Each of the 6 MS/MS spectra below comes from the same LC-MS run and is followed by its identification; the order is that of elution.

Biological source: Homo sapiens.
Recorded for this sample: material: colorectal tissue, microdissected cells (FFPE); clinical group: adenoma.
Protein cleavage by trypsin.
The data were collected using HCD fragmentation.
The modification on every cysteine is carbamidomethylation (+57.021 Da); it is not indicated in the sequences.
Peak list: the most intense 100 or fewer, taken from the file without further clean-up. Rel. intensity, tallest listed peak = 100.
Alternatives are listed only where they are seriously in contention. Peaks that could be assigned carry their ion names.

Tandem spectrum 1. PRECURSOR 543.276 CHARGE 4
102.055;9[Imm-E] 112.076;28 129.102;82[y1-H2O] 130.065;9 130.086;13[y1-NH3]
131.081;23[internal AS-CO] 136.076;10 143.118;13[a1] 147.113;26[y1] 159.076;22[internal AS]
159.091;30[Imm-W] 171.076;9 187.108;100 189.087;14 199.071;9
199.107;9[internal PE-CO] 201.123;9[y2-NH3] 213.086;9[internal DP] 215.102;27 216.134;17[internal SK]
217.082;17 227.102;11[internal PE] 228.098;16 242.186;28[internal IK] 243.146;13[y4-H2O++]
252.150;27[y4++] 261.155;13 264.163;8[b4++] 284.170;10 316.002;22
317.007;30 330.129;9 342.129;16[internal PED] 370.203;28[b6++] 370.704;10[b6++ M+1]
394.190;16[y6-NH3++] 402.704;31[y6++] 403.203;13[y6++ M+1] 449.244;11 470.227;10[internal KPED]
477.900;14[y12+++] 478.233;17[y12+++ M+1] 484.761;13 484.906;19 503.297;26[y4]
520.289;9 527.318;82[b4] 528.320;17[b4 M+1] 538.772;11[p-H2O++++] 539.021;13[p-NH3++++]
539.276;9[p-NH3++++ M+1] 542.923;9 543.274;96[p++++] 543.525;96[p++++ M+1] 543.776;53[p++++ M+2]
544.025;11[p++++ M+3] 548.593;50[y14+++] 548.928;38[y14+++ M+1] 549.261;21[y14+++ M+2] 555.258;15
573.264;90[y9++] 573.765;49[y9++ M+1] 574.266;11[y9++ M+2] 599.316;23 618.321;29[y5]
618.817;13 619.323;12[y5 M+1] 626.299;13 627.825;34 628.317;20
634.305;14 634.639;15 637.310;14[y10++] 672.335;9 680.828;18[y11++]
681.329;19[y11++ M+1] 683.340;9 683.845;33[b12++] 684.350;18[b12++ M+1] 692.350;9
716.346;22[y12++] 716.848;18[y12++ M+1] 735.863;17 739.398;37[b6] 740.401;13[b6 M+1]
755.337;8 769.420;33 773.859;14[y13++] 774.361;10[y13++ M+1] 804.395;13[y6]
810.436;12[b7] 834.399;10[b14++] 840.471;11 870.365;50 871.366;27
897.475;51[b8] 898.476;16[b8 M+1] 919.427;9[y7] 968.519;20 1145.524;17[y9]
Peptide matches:
1. [Acetyl]-KIKDPDASKPEDWDERAK 0.98
Observed mass: 2169.075 Da
Order not shown by the fragments: K1-D4, P10-E11, E15-A17

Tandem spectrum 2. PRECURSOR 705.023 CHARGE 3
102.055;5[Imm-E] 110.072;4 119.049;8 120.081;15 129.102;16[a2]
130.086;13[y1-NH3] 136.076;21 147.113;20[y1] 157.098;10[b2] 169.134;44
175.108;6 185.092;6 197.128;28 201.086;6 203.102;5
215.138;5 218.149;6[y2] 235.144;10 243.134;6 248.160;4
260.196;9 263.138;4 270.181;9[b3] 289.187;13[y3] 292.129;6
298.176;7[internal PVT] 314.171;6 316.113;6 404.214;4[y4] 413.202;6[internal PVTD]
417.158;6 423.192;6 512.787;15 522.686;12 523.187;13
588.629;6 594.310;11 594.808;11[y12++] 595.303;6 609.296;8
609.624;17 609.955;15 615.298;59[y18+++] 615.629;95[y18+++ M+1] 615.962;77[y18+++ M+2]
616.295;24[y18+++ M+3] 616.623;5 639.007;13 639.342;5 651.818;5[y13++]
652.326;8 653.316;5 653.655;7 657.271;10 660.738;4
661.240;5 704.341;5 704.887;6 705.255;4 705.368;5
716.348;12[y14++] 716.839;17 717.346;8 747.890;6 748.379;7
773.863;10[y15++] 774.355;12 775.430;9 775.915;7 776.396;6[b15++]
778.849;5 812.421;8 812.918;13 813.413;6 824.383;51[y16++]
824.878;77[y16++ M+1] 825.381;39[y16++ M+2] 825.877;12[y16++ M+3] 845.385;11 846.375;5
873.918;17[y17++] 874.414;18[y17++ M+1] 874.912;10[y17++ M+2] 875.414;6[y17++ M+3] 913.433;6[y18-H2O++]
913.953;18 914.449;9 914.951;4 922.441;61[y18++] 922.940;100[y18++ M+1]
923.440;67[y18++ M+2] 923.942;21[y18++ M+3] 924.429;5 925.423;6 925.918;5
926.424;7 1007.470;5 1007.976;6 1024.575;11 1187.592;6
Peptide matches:
1. VGIPVTDENGNRLGESAN[Deamidated]AAK 0.85
2. VGIPVTDEN[Deamidated]GNRLGESANAAK 0.10
Observed mass: 2112.047 Da
Order not shown by the fragments: V1-G2, G10-E15, S16-A17

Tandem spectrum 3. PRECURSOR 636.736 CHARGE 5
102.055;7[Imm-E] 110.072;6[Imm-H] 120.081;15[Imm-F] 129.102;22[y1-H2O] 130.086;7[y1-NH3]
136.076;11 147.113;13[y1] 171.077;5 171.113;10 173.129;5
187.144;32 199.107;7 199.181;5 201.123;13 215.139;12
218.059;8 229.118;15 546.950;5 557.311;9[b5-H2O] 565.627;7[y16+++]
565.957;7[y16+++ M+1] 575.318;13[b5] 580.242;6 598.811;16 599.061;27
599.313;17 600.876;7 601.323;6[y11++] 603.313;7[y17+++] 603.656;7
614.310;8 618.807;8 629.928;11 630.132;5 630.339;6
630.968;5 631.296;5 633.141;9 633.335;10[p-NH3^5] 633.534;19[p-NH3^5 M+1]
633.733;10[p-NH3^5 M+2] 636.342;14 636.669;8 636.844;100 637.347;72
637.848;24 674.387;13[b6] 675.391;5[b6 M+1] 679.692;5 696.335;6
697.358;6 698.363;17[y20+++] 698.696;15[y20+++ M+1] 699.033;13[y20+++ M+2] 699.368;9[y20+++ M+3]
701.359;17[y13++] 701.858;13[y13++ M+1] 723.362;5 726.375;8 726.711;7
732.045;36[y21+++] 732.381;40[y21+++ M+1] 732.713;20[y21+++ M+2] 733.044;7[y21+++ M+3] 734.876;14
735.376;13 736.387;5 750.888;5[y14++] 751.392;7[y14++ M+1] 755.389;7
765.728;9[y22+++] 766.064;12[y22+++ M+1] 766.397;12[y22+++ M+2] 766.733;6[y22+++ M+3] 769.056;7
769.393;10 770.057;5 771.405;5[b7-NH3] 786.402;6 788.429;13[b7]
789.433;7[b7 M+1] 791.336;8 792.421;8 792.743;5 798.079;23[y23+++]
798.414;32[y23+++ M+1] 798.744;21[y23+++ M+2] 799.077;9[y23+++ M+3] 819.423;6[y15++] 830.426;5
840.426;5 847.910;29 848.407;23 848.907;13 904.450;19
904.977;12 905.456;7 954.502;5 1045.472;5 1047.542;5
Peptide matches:
1. KTFPTVNPTTGEVIGHVAEGDRADVDRAVK 0.99
Observed mass: 3178.644 Da
Order not shown by the fragments: K1-T5, G11-V13, A18-E19, G20-V29

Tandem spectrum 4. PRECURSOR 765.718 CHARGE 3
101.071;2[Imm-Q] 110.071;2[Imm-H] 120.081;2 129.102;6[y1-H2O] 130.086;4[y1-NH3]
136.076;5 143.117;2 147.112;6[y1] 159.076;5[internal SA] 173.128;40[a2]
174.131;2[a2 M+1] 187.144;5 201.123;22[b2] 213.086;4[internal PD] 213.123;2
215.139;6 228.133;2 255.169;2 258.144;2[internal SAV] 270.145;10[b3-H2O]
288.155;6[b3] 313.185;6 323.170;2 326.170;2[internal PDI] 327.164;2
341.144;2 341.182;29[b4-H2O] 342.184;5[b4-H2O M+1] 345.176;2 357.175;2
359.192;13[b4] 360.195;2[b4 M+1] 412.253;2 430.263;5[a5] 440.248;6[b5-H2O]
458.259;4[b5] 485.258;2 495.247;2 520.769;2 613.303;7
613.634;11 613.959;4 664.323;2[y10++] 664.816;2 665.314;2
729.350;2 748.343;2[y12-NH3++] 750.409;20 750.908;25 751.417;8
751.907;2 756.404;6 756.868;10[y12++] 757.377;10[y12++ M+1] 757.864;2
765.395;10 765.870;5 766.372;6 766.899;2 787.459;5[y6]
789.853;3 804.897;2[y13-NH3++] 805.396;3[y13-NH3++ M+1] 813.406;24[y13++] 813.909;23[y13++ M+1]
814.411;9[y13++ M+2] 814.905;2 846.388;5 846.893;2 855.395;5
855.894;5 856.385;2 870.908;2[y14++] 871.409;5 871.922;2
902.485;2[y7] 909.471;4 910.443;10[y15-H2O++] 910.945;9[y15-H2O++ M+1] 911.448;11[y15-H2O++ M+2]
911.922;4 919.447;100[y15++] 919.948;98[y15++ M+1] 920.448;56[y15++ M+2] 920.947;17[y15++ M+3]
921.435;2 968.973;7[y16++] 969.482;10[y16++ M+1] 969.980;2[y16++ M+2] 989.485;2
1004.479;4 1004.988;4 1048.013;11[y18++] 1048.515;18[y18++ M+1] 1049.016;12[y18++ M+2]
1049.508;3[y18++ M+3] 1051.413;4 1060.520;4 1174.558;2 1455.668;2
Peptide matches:
1. SLSAVPDIGQCHQDELERLK 0.99
Observed mass: 2294.132 Da
Order not shown by the fragments: S1-L2, G9-Q10, C11-Q13, E15-L19

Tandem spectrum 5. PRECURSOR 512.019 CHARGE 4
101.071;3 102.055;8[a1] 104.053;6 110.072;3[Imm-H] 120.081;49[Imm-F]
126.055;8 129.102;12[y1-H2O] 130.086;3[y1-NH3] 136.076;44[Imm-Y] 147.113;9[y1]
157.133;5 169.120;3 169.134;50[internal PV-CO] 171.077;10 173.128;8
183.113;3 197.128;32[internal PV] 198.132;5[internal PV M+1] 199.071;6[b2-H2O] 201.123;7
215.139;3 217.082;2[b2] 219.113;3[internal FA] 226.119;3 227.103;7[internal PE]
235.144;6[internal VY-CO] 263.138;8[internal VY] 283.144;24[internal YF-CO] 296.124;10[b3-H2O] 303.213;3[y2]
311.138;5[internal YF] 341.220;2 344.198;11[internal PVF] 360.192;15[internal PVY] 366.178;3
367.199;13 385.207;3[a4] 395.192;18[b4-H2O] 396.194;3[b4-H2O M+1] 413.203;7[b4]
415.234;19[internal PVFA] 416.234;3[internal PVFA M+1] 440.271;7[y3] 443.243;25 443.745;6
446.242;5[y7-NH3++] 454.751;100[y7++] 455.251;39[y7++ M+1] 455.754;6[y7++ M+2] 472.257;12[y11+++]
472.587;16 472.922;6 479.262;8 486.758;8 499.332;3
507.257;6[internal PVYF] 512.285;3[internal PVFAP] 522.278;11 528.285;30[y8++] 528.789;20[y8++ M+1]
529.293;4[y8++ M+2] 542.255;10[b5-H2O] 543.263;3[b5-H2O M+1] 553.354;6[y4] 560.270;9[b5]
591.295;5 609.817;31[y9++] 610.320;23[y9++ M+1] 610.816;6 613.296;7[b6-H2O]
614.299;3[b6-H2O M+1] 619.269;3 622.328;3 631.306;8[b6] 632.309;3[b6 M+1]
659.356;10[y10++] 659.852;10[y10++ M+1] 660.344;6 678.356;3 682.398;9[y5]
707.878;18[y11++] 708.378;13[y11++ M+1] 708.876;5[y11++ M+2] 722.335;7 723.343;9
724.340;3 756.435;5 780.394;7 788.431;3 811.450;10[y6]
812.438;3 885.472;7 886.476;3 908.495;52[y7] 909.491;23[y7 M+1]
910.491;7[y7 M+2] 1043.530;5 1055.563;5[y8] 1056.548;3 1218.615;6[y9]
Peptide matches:
1. ESPVFAPVYFPEELHRK 0.99
Observed mass: 2044.047 Da
Order not shown by the fragments: E1-S2, P3-V4

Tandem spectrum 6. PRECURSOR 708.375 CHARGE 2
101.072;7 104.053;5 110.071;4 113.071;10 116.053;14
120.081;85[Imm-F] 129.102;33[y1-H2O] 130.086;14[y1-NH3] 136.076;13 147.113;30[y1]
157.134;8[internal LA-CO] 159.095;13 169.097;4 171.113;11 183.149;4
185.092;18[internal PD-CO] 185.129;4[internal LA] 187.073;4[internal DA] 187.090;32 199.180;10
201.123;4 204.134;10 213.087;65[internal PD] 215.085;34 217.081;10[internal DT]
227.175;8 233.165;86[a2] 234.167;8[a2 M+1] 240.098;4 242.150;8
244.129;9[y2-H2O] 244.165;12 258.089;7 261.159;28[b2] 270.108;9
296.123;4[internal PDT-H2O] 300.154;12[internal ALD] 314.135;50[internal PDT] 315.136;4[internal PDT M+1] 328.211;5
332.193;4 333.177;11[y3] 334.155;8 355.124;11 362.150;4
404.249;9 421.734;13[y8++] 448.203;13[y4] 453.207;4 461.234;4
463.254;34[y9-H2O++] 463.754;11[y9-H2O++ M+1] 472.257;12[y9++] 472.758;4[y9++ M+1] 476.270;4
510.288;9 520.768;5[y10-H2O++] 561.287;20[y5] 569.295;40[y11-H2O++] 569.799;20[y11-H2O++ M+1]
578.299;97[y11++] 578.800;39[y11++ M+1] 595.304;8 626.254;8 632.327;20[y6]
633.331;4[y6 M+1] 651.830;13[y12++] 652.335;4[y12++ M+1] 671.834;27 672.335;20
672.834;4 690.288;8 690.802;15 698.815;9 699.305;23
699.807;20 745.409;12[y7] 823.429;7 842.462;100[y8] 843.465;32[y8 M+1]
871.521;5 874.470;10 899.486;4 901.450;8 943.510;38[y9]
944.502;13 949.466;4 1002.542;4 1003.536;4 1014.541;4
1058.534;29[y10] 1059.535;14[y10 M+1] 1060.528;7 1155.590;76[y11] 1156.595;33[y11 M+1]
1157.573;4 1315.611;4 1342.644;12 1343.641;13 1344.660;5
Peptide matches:
1. LFPDTPLALDAN[Deamidated]K 0.99
Observed mass: 1414.735 Da
Order not shown by the fragments: A11-N12